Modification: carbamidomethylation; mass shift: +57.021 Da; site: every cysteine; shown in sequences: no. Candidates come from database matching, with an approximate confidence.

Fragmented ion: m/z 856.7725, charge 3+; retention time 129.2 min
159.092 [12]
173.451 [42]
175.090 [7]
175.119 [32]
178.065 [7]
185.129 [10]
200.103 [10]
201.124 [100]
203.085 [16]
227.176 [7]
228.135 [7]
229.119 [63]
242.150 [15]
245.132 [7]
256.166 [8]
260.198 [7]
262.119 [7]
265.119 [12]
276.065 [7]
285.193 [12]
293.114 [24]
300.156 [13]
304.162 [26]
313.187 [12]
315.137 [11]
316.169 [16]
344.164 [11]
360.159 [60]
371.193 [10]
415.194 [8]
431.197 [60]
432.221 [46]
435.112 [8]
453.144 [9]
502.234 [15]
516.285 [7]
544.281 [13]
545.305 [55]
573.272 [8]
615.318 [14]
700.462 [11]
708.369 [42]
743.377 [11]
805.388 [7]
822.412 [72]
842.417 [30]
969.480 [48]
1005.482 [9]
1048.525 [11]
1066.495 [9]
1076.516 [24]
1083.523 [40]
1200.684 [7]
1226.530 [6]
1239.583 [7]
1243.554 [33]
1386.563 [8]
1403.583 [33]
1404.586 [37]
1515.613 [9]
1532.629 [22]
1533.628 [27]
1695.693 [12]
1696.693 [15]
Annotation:
  842.417 b7
  1076.516 b9
  159.092 imm(W)
  700.462 y6
  1048.525 a9
  1005.482 b8
  1200.684 y11
  1239.583 b10
  260.198 y2
Call: IRDGVWDYAYEGESNIIDVLIK
Posterior probability: 0.90
Mods: none | Calculated mass: 2567.2908 Da | Share of listed intensity explained: 9% | Bonds covered: 7 of 21 | Protein match: Response regulator receiver domain protein (HMPREF0397_0229, D5RAJ4) | Location: 174-195 | Taxon: Fusobacterium nucleatum | Measured neutral mass: 2567.296 Da | Order not fixed by the main ion series: I1-D7, G12-I16, I17-L20, I21-K22

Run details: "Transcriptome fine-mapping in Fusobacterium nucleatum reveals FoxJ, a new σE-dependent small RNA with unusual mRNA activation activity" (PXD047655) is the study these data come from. The sample is from Fusobacterium nucleatum subsp. nucleatum ATCC 23726. The sample: strain: ATCC 23726; material: cells; genome: NZ_CP028109.1. The proteins underwent trypsin digestion. MS2 spectra: HCD, acquired on Orbitrap Fusion.